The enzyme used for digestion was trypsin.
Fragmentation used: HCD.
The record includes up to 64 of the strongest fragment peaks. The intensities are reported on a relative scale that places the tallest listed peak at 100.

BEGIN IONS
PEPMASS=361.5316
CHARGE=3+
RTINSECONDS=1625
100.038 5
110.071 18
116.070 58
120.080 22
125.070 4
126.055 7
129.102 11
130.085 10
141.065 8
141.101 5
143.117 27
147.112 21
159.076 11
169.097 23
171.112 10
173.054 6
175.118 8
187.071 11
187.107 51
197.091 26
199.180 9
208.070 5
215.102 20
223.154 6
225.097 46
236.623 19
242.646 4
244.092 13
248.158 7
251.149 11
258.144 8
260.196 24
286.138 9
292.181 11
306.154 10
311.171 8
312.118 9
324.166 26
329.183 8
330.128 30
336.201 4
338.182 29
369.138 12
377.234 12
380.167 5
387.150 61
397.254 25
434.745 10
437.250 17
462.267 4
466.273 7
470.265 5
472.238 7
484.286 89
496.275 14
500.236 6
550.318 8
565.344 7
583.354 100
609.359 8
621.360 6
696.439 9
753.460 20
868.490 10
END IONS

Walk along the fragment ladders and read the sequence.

Taking the precursor at m/z 361.5316 with its charge of 3+, we get a neutral mass of 1081.573 Da.

The y-ion series, read from the C-terminus, with a start of 19.018 (water plus a proton):
y1 147.112: +128.094 = K
y2 260.196: +113.084 = L/I
y3 397.254: +137.058 = H
y4 484.286: +87.032 = S
y5 583.354: +99.068 = V
y6 696.439: +113.085 = L/I
y7 753.460: +57.021 = G
y8 868.490: +115.030 = D
Subtract the last y ion from the whole peptide (MH+): 214.09 = possibly D + V (order not shown)

b series, N-terminal end first, starting from the mass of a proton (1.007):
b2 215.102: +214.095 = possibly D + V (order not shown)
b3 330.128: +115.026 = D
b4 387.150: +57.022 = G
b5 500.236: +113.086 = L/I

Putting the steps together: {214.095}DGLVSHLK. This is not a full sequence. Each L may be isoleucine.

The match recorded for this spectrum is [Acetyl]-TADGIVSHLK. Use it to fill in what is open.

214.095 = [Acetyl]-TA (calculated 214.095)
Calculated mass 1081.577 Da; observed 1081.573 Da.

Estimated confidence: very high, 99%
Interpreted peaks:
immonium H 110.071
a1 116.070
y1-H2O 129.102
y1-NH3 130.085
GI-CO internal 143.117
y1 147.112
AD-CO internal 159.076
GI internal 171.112
DG internal 173.054
AD internal 187.071
a2 187.107
b2-H2O 197.091
b2 215.102
HL-CO internal 223.154
SH internal 225.097
y4²⁺ 242.646
ADG internal 244.092
HL internal 251.149
y2 260.196
DGI internal 286.138
y5²⁺ 292.181
VSH-H2O internal 306.154
b3-H2O 312.118
VSH internal 324.166
b3 330.128
SHL internal 338.182
b4-H2O 369.138
y7²⁺ 377.234
b4 387.150
y3 397.254
y8²⁺ 434.745
IVSH internal 437.250
y4-H2O 466.273
y9²⁺ 470.265
a5 472.238
y4 484.286
b5 500.236
y5-H2O 565.344
y5 583.354
y6 696.439
y7 753.460
y8 868.490